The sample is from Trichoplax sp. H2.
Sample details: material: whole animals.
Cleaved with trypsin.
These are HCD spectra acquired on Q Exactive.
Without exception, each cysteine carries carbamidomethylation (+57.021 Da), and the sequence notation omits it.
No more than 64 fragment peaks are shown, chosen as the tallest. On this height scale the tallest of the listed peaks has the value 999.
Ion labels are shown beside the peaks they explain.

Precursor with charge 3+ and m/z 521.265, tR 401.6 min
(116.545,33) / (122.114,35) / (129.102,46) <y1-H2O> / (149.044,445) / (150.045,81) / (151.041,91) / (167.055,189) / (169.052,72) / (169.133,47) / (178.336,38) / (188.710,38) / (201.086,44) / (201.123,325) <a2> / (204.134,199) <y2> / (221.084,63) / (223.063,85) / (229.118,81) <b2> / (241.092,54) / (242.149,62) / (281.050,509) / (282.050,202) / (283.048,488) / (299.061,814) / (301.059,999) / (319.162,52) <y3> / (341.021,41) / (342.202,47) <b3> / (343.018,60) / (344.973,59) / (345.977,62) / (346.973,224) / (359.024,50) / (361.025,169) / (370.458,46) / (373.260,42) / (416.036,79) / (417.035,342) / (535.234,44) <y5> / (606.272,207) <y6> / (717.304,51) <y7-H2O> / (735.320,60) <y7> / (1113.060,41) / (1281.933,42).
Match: DLLQLMIEASEDGK, near certain, 99%
Mods: none
Formula: C66H112N16O25S
Calculated mass: 1560.7705 Da
Stretches of unproven order: D1-L2, Q4-I7, S10-E11, G13-K14